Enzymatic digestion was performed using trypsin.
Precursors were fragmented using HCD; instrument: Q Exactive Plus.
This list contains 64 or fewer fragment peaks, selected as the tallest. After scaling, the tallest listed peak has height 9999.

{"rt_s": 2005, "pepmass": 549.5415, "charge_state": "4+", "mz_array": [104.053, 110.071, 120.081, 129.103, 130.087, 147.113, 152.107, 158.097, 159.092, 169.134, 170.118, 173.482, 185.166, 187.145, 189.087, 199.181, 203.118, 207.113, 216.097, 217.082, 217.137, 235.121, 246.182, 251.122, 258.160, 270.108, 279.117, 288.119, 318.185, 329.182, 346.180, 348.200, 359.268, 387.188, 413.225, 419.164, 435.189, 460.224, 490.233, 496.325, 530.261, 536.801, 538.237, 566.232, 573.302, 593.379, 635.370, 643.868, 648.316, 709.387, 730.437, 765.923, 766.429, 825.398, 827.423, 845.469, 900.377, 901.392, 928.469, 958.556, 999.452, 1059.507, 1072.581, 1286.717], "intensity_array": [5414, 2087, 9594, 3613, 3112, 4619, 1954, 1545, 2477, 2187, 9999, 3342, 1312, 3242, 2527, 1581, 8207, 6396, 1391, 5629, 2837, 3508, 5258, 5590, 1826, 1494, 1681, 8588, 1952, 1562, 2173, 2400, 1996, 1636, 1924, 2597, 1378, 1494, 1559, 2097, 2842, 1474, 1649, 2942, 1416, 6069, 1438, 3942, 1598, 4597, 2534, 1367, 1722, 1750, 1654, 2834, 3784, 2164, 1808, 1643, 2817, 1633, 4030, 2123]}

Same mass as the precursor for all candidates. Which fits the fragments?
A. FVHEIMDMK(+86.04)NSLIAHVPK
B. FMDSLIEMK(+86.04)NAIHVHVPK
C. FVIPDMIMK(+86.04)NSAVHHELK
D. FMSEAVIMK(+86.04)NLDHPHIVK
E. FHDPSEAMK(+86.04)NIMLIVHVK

Answer: D
Totals of matched b and y ions: 1 for A, 3 for B, 1 for C, 16 for D and 2 for E.

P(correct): 0.90
Ions assigned:
- 104.053: Imm-M
- 110.071: Imm-H
- 120.081: Imm-F
- 129.103: y1-H2O
- 130.087: y1-NH3
- 147.113: y1
- 246.182: y2
- 251.122: a2
- 270.108: int SEA-H2O
- 279.117: b2
- 288.119: int SEA
- 359.268: y3
- 387.188: int SEAV
- 460.224: int MK(+86.04)N
- 496.325: y4
- 536.801: y9++
- 538.237: a5
- 566.232: b5
- 593.379: y5
- 643.868: y10++
- 709.387: y11++
- 730.437: y6
- 765.923: y12++
- 766.429: y12++ iso1
- 845.469: y7
- 958.556: y8
- 1072.581: y9
- 1286.717: y10